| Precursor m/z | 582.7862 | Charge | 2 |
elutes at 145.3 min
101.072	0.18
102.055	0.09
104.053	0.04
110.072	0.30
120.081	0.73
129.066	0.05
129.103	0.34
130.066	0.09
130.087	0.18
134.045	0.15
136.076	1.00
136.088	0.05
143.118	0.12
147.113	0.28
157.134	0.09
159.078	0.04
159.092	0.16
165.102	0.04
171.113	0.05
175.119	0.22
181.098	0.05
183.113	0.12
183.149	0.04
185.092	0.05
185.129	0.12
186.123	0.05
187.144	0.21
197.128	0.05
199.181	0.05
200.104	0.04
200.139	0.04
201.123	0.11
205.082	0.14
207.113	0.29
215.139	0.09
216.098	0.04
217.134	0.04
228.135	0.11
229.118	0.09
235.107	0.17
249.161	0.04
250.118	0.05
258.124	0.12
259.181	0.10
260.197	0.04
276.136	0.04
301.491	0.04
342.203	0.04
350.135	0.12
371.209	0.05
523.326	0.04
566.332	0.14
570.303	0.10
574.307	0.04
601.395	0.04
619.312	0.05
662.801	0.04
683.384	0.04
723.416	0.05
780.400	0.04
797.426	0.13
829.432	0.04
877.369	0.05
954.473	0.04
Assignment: WAIAQLNYAD
Confidence: very likely, 90%
Mods: none
Formula: C54H77N13O16
Theoretical neutral mass: 1163.5611 Da
Share of listed intensity explained: 29%
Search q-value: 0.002
Peptide ends: one end was not made by the enzyme
Order taken from the database: W1-A2, A4-Q5
Fragment matches: [(134.05, "y1"), (205.08, "y2"), (258.12, "b2"), (371.21, "b3"), (570.30, "b5"), (683.38, "b6"), (797.43, "b7"), (350.14, "y3-H2O"), (780.40, "b7-NH3"), (101.07, "imm Q"), (136.08, "imm Y"), (159.09, "imm W")]

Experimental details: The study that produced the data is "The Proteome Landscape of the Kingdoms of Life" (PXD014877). For digestion, trypsin was used. Tandem mass spectra were obtained on Q Exactive by means of HCD fragmentation.